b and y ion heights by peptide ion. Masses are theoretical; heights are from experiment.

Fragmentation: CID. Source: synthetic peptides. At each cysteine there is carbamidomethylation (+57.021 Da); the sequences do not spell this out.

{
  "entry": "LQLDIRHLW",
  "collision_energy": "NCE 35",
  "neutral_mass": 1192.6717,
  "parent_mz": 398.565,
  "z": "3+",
  "peaks": [[876.505,3,"b(7)+"],[839.452,1,"y(6)+"],[739.446,1,"b(6)+"],[724.425,2,"y(5)+"],[611.341,2,"y(4)+"],[583.345,1,"b(5)+"],[540.801,159,"y(8)++"],[495.298,71,"b(8)++"],[476.772,379,"y(7)++"],[470.261,289,"b(4)+"],[455.240,6,"y(3)+"],[438.756,45,"b(7)++"],[420.230,12,"y(6)++"],[370.227,7,"b(6)++"],[362.716,999,"y(5)++"],[355.234,19,"b(3)+"],[318.181,31,"y(2)+"],[306.174,2,"y(4)++"],[242.150,182,"b(2)+"],[228.124,1,"y(3)++"],[205.097,39,"y(1)+"]]
}

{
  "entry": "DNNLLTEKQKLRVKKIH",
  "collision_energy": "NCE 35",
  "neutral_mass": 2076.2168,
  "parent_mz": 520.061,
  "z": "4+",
  "peaks": [[1184.627,1,"b(10)+"],[1056.532,1,"b(9)+"],[928.473,1,"b(8)+"],[905.039,2,"b(15)++"],[893.604,1,"y(7)+"],[840.991,4,"b(14)++"],[811.017,17,"y(13)++"],[800.378,7,"b(7)+"],[780.520,1,"y(6)+"],[776.944,1,"b(13)++"],[754.475,22,"y(12)++"],[727.410,1,"b(12)++"],[703.951,7,"y(11)++"],[654.737,69,"y(16)+++"],[649.359,59,"b(11)++"],[641.390,48,"b(16)+++"],[639.430,21,"y(10)++"],[624.419,18,"y(5)+"],[616.723,999,"y(15)+++"],[603.695,22,"b(15)+++"],[592.817,7,"b(10)++"],[578.709,465,"y(14)+++"],[575.383,15,"y(9)++"],[570.288,11,"b(5)+"],[560.997,2,"b(14)+++"],[541.014,644,"y(13)+++"],[528.770,1,"b(9)++"],[525.351,3,"y(4)+"],[511.353,513,"y(8)++"],[503.319,270,"y(12)+++"],[485.276,12,"b(12)+++"],[469.637,26,"y(11)+++"],[464.740,7,"b(8)++"],[457.204,40,"b(4)+"],[447.306,19,"y(7)++"],[426.622,89,"y(10)+++"],[397.256,2,"y(3)+"],[390.764,5,"y(6)++"],[383.924,5,"y(9)+++"],[344.120,40,"b(3)+"],[341.238,6,"y(8)+++"],[298.540,2,"y(7)+++"],[269.161,5,"y(2)+"],[263.179,1,"y(4)++"],[260.845,1,"y(6)+++"],[230.077,74,"b(2)+"],[208.811,1,"y(5)+++"],[199.132,4,"y(3)++"],[156.077,7,"y(1)+"]]
}

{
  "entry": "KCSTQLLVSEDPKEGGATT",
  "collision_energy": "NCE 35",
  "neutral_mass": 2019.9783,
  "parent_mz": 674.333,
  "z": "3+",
  "peaks": [[1416.722,1,"y(14)+"],[1261.609,63,"b(11)+"],[1190.554,23,"y(12)+"],[1146.582,20,"b(10)+"],[1091.485,100,"y(11)+"],[1017.540,45,"b(9)+"],[1004.453,57,"y(10)+"],[951.467,631,"b(18)++"],[946.949,18,"y(18)++"],[930.508,205,"b(8)+"],[900.943,999,"b(17)++"],[875.411,206,"y(9)+"],[865.425,119,"b(16)++"],[836.914,46,"b(15)++"],[831.439,166,"b(7)+"],[808.403,101,"b(14)++"],[772.894,31,"y(15)++"],[760.384,256,"y(8)+"],[743.882,53,"b(13)++"],[718.355,85,"b(6)+"],[708.864,4,"y(14)++"],[679.835,1,"b(12)++"],[652.322,33,"y(13)++"],[631.308,423,"b(11)++"],[605.271,48,"b(5)+"],[595.780,55,"y(12)++"],[573.795,155,"b(10)++"],[546.246,98,"y(11)++"],[535.236,12,"y(6)+"],[509.273,84,"b(9)++"],[502.730,19,"y(10)++"],[477.213,13,"b(4)+"],[465.758,248,"b(8)++"],[438.209,21,"y(9)++"],[416.223,105,"b(7)++"],[406.193,9,"y(5)+"],[380.695,57,"y(8)++"],[376.165,5,"b(3)+"],[359.681,14,"b(6)++"],[349.172,6,"y(4)+"],[332.169,50,"y(7)++"],[303.139,1,"b(5)++"],[292.150,4,"y(3)+"],[239.110,1,"b(4)++"],[221.113,37,"y(2)+"]]
}

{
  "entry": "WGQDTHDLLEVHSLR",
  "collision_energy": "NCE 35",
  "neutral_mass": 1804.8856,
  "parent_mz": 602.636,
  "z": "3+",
  "peaks": [[1294.606,32,"b(11)+"],[1218.659,3,"y(10)+"],[1195.538,88,"b(10)+"],[1081.600,43,"y(9)+"],[1066.495,52,"b(9)+"],[966.573,86,"y(8)+"],[953.411,72,"b(8)+"],[853.489,157,"y(7)+"],[840.327,154,"b(7)+"],[816.394,299,"b(14)++"],[810.410,999,"y(14)++"],[781.900,456,"y(13)++"],[759.852,155,"b(13)++"],[740.405,412,"y(6)+"],[725.300,115,"b(6)+"],[717.870,633,"y(12)++"],[716.336,254,"b(12)++"],[660.357,358,"y(11)++"],[647.807,80,"b(11)++"],[611.362,420,"y(5)+"],[609.833,132,"y(10)++"],[598.273,92,"b(10)++"],[588.241,284,"b(5)+"],[541.304,232,"y(9)++"],[533.751,106,"b(9)++"],[512.294,778,"y(4)+"],[487.194,170,"b(4)+"],[483.790,429,"y(8)++"],[477.209,72,"b(8)++"],[427.248,153,"y(7)++"],[375.235,468,"y(3)+"],[372.167,154,"b(3)+"],[370.706,110,"y(6)++"],[363.154,19,"b(6)++"],[306.185,319,"y(5)++"],[288.203,92,"y(2)+"],[256.651,236,"y(4)++"],[244.108,88,"b(2)+"],[188.121,13,"y(3)++"],[175.119,65,"y(1)+"]]
}

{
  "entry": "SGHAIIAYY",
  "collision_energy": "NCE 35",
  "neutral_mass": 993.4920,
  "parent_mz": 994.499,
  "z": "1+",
  "peaks": [[907.467,1,"y(8)+"],[850.446,70,"y(7)+"],[813.425,999,"b(8)+"],[713.387,5,"y(6)+"],[650.362,424,"b(7)+"],[642.350,7,"y(5)+"],[579.325,263,"b(6)+"],[529.266,2,"y(4)+"],[466.241,159,"b(5)+"],[416.182,2,"y(3)+"],[353.157,55,"b(4)+"],[345.145,4,"y(2)+"],[282.120,5,"b(3)+"]]
}

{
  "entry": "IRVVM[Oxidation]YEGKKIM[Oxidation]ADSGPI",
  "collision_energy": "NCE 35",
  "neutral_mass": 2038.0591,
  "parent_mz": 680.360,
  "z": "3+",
  "peaks": [[1424.709,1,"y(13)+"],[1333.766,2,"b(11)+"],[1261.646,2,"y(12)+"],[1220.682,4,"b(10)+"],[1132.603,25,"y(11)+"],[1092.587,36,"b(9)+"],[1075.582,9,"y(10)+"],[964.492,60,"b(8)+"],[963.495,77,"y(17)++"],[954.490,14,"b(17)++"],[947.487,35,"y(9)+"],[907.471,611,"b(7)+"],[905.963,999,"b(16)++"],[885.444,28,"y(16)++"],[877.452,256,"b(15)++"],[835.910,47,"y(15)++"],[833.936,545,"b(14)++"],[819.392,27,"y(8)+"],[786.376,13,"y(14)++"],[778.428,81,"b(6)+"],[776.423,122,"b(13)++"],[740.904,114,"b(12)++"],[712.858,24,"y(13)++"],[706.308,23,"y(7)+"],[667.387,88,"b(11)++"],[631.326,86,"y(12)++"],[615.365,285,"b(5)+"],[610.845,77,"b(10)++"],[566.805,147,"y(11)++"],[559.272,46,"y(6)+"],[546.797,22,"b(9)++"],[488.235,21,"y(5)+"],[482.750,12,"b(8)++"],[474.247,7,"y(9)++"],[468.329,38,"b(4)+"],[454.239,45,"b(7)++"],[389.718,11,"b(6)++"],[373.208,64,"y(4)+"],[369.261,9,"b(3)+"],[308.186,10,"b(5)++"],[286.176,43,"y(3)+"],[270.192,13,"b(2)+"],[229.155,233,"y(2)+"]]
}

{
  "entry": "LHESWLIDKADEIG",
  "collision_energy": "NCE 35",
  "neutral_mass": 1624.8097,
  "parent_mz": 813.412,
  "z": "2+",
  "peaks": [[1512.733,1,"y(13)+"],[1437.701,30,"b(12)+"],[1375.674,63,"y(12)+"],[1308.658,29,"b(11)+"],[1246.631,51,"y(11)+"],[1193.631,25,"b(10)+"],[1159.599,29,"y(10)+"],[1122.594,17,"b(9)+"],[994.499,60,"b(8)+"],[973.520,69,"y(9)+"],[879.472,181,"b(7)+"],[860.436,80,"y(8)+"],[775.896,999,"b(13)++"],[766.388,194,"b(6)+"],[756.870,53,"y(13)++"],[747.352,85,"y(7)+"],[719.354,512,"b(12)++"],[688.341,7,"y(12)++"],[654.833,85,"b(11)++"],[653.304,77,"b(5)+"],[632.325,43,"y(6)+"],[597.319,14,"b(10)++"],[580.303,12,"y(10)++"],[561.801,5,"b(9)++"],[504.230,7,"y(5)+"],[487.264,2,"y(9)++"],[467.225,15,"b(4)+"],[440.240,17,"b(7)++"],[433.193,3,"y(4)+"],[380.193,29,"b(3)+"],[374.180,2,"y(7)++"],[318.166,7,"y(3)+"],[251.150,35,"b(2)+"]]
}

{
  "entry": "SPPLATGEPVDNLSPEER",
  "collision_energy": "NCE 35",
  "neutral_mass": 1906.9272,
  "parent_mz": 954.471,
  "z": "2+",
  "peaks": [[1733.823,27,"b(17)+"],[1723.850,104,"y(16)+"],[1626.797,20,"y(15)+"],[1604.780,20,"b(16)+"],[1513.713,117,"y(14)+"],[1442.676,298,"y(13)+"],[1378.685,157,"b(14)+"],[1341.628,323,"y(12)+"],[1291.653,103,"b(13)+"],[1284.607,108,"y(11)+"],[1178.569,28,"b(12)+"],[1155.564,999,"y(10)+"],[1064.526,111,"b(11)+"],[1058.511,22,"y(9)+"],[959.443,15,"y(8)+"],[910.955,132,"y(17)++"],[862.429,376,"y(16)++"],[850.430,6,"b(9)+"],[844.416,282,"y(7)+"],[813.902,2,"y(15)++"],[757.360,10,"y(14)++"],[753.378,445,"b(8)+"],[730.373,62,"y(6)+"],[721.842,3,"y(13)++"],[671.318,1,"y(12)++"],[642.807,4,"y(11)++"],[624.335,38,"b(7)+"],[617.289,265,"y(5)+"],[578.286,6,"y(10)++"],[567.314,74,"b(6)+"],[530.257,362,"y(4)+"],[466.266,103,"b(5)+"],[433.204,4,"y(3)+"],[395.229,47,"b(4)+"],[304.162,38,"y(2)+"],[282.145,16,"b(3)+"]]
}

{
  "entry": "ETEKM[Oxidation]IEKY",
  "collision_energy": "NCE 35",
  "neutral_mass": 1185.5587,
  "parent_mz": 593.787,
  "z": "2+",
  "peaks": [[1057.523,16,"y(8)+"],[1005.492,168,"b(8)+"],[956.476,167,"y(7)+"],[877.397,999,"b(7)+"],[827.433,323,"y(6)+"],[748.355,270,"b(6)+"],[699.338,290,"y(5)+"],[635.271,123,"b(5)+"],[529.265,592,"y(8)++"],[503.250,987,"b(8)++"],[488.235,72,"b(4)+"],[478.742,217,"y(7)++"],[439.219,301,"y(3)+"],[439.202,301,"b(7)++"],[414.220,330,"y(6)++"],[360.140,59,"b(3)+"],[350.173,8,"y(5)++"],[310.176,751,"y(2)+"],[231.098,52,"b(2)+"],[182.081,172,"y(1)+"]]
}

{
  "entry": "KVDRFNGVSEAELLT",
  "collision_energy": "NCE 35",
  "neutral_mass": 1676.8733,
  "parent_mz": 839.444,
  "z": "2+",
  "peaks": [[1558.822,1,"b(14)+"],[1549.786,5,"y(14)+"],[1450.717,9,"y(13)+"],[1445.738,16,"b(13)+"],[1335.690,17,"y(12)+"],[1332.654,33,"b(12)+"],[1203.612,31,"b(11)+"],[1179.589,1,"y(11)+"],[1132.575,43,"b(10)+"],[1032.521,3,"y(10)+"],[1003.532,18,"b(9)+"],[918.478,17,"y(9)+"],[916.500,124,"b(8)+"],[861.456,3,"y(8)+"],[817.432,25,"b(7)+"],[779.915,999,"b(14)++"],[775.396,5,"y(14)++"],[762.388,54,"y(7)+"],[760.410,37,"b(6)+"],[723.373,552,"b(13)++"],[675.356,4,"y(6)+"],[668.349,9,"y(12)++"],[666.831,112,"b(12)++"],[646.367,16,"b(5)+"],[602.309,24,"b(11)++"],[566.791,8,"b(10)++"],[546.313,3,"y(5)+"],[502.270,7,"b(9)++"],[499.299,8,"b(4)+"],[475.276,3,"y(4)+"],[458.754,3,"b(8)++"],[409.219,1,"b(7)++"],[346.234,2,"y(3)+"],[343.198,10,"b(3)+"]]
}

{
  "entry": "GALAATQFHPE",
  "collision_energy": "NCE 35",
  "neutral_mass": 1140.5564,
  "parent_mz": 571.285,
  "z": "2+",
  "peaks": [[1013.505,9,"y(9)+"],[994.510,10,"b(10)+"],[900.421,331,"y(8)+"],[897.458,174,"b(9)+"],[829.384,716,"y(7)+"],[760.399,251,"b(8)+"],[758.347,797,"y(6)+"],[657.299,357,"y(5)+"],[613.330,588,"b(7)+"],[542.775,10,"y(10)++"],[529.241,999,"y(4)+"],[507.256,371,"y(9)++"],[485.272,211,"b(6)+"],[450.714,24,"y(8)++"],[449.233,4,"b(9)++"],[415.196,3,"y(7)++"],[384.224,376,"b(5)+"],[382.172,246,"y(3)+"],[379.677,3,"y(6)++"],[329.153,1,"y(5)++"],[313.187,261,"b(4)+"],[245.113,119,"y(2)+"],[242.150,165,"b(3)+"]]
}

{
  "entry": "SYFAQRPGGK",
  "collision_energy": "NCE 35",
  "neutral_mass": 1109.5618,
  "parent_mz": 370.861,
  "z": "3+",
  "peaks": [[850.421,1,"b(7)+"],[753.368,1,"b(6)+"],[713.405,1,"y(7)+"],[642.368,2,"y(6)+"],[597.267,1,"b(5)+"],[514.310,2,"y(5)+"],[512.272,22,"y(9)++"],[482.735,2,"b(9)++"],[469.208,3,"b(4)+"],[430.741,999,"y(8)++"],[425.714,1,"b(7)++"],[398.171,10,"b(3)+"],[377.188,3,"b(6)++"],[357.206,1,"y(7)++"],[321.688,12,"y(6)++"],[261.156,1,"y(3)+"],[257.658,7,"y(5)++"],[251.103,111,"b(2)+"],[204.134,1,"y(2)+"],[179.608,1,"y(4)++"],[147.113,1,"y(1)+"],[131.081,1,"y(3)++"]]
}